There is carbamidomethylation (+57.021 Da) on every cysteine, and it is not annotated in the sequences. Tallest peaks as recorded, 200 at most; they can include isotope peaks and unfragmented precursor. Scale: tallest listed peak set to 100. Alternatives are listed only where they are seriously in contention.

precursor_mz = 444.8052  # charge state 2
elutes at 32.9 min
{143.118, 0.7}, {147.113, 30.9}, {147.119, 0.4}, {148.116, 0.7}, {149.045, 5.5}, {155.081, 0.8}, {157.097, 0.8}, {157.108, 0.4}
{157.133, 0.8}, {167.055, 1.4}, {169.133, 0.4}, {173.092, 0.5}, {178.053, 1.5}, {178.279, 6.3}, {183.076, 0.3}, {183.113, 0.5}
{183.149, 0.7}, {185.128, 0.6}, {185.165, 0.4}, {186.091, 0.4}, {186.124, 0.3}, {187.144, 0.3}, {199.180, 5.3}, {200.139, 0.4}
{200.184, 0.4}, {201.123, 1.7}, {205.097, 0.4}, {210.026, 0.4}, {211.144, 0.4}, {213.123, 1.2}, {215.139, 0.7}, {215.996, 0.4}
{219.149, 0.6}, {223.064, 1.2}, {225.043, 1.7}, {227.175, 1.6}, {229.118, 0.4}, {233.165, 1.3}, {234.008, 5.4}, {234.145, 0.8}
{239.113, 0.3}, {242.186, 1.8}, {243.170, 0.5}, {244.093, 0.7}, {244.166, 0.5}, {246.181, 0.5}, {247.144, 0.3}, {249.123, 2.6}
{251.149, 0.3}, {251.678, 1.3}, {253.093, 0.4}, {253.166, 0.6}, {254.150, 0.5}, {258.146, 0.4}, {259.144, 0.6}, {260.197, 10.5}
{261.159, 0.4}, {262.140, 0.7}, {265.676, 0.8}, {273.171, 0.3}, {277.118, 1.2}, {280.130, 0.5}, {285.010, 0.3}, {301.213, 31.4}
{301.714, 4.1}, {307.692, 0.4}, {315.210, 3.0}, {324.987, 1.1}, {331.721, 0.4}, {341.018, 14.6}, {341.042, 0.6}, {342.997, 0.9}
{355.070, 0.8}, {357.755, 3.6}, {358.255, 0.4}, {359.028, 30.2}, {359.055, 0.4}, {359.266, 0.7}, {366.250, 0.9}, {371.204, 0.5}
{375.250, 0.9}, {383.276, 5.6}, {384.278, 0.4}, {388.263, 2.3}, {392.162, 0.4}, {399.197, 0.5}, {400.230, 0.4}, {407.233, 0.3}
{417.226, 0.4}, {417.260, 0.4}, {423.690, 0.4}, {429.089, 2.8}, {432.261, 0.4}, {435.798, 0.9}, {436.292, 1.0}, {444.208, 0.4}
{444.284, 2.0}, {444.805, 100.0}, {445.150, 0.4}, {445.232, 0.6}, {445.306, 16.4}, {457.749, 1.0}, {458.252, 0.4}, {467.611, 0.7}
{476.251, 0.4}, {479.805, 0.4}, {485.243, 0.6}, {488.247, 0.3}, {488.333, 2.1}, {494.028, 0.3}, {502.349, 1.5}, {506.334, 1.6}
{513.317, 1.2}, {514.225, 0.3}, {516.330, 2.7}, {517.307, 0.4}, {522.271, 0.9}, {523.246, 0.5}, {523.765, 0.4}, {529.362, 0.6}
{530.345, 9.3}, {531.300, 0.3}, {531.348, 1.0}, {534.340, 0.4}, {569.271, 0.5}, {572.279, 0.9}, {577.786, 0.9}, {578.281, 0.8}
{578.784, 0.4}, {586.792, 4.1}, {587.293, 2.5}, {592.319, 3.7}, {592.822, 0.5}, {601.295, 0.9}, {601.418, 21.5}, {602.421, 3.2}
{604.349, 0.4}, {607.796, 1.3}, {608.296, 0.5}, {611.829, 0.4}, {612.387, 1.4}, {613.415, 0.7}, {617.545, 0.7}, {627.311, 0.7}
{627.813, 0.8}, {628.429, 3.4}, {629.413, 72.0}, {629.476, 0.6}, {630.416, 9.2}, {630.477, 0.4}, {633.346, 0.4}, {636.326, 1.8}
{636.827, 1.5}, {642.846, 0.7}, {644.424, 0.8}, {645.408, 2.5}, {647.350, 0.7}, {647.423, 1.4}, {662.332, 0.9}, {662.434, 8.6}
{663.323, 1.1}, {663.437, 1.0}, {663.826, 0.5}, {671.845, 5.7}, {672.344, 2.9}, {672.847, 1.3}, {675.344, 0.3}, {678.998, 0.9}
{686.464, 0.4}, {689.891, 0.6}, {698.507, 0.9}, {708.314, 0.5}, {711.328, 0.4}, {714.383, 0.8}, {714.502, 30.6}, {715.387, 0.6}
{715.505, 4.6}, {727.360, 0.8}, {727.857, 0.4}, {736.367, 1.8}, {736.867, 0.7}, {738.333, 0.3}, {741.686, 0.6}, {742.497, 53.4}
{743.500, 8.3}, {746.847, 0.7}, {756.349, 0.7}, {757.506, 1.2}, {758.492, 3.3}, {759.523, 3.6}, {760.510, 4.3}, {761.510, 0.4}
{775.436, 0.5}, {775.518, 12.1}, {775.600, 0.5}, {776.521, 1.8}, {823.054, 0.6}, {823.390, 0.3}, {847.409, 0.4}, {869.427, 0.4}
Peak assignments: y1+ at 147.113 | y2+ at 260.197 | y3+ at 359.266 | y4+ at 506.334 | y5+ at 662.434 | y5++ at 331.721 | y6+ at 775.518 | y6++ at 388.263 | b2+ at 227.175 | b3+ at 383.276 | b4+ at 530.345 | b4++ at 265.676 | b5+ at 629.413 | b5++ at 315.210 | b6+ at 742.497 | y2-H2O+ at 242.186 | y2-NH3+ at 243.170 | y5-NH3+ at 645.408 | y6-NH3+ at 758.492 | b3-NH3+ at 366.250 | b4-NH3+ at 513.317 | b5-NH3+ at 612.387 | a2+ at 199.180 | a4+ at 502.349 | a5+ at 601.418 | a6+ at 714.502 | parent-H2O++ at 435.798 | parent-NH3++ at 436.292 | parent++ at 444.805 | internal FV-CO at 219.149 | internal FV at 247.144 | internal LRF at 417.260 | internal LRFV at 516.330 | y1+ 13C at 148.116 | a2+ 13C at 200.184 | b3+ 13C at 384.278 | parent++ 13C at 445.306 | b4+ 13C at 531.348 | a5+ 13C at 602.421 | b5+ 13C at 630.416 | y5+ 13C at 663.437 | a6+ 13C at 715.505 | b6+ 13C at 743.500 | y6+ 13C at 776.521
Leading candidate: ILRFVIK [0.99]
PTMs: none
Precursor error: +0.2 ppm
Matched intensity: 66%
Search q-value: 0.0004
Residues whose order the peaks leave open: none

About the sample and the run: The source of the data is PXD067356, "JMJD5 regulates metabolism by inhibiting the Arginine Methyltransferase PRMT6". Species listed for the study: Homo sapiens and Mus musculus. PAC digest on HILIC beads (KingFisher) with trypsin; nanoLC on 25 cm Aurora C18 column, 70 min gradient; Orbitrap Fusion Lumos, DIA mode (45 windows). The sample: genotype: JMJD5 catalytically dead mutant. Proteolytic enzyme: trypsin. The spectra come from Orbitrap Fusion Lumos, and fragmentation was by HCD.